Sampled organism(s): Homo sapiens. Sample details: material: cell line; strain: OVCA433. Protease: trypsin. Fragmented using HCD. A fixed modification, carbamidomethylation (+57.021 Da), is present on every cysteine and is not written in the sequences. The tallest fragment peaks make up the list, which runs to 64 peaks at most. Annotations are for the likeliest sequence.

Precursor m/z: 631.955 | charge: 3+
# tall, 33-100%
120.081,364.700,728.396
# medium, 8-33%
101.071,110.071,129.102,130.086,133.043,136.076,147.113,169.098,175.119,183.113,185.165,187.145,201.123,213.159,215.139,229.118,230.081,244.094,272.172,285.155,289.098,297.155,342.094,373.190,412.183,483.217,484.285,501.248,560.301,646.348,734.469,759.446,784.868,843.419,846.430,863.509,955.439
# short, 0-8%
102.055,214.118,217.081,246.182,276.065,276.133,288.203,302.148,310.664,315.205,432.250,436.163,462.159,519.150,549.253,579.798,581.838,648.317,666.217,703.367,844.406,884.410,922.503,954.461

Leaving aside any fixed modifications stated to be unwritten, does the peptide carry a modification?
Modifications to report: none.

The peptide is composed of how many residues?
Residue count: 16.

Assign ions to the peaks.
147.113 y_1; 246.182 y_2; 432.250 y_4; 560.301 y_5; 728.396 y_7; 364.700 y_7++; 843.419 y_8; 213.159 b_2; 373.190 b_3; 501.248 b_4; 648.317 b_5; 129.102 y_1-H2O; 130.086 y_1-NH3; 954.461 y_9-NH3; 185.165 a_2; 297.155 internal PAQ; 412.183 internal QDPA; 436.163 internal CQF; 483.217 internal PAQDA; 519.150 internal CDQD; 549.253 internal LCQF; 101.071 immonium Q; 120.081 immonium F; 133.043 immonium C(cam)

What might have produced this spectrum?
VLCQFCDQDPAQDAVK
P(correct): 0.99
Alternative assignments: none close

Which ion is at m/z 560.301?
m/z 560.301 represents y_5, namely the last 5 residues (QDAVK), charge 1+.

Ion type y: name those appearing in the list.
y1, y2, y4, y5, y7 and y8.

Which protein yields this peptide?
E3 ubiquitin-protein ligase Midline-1 (MID1, O15344), residues 117 to 132.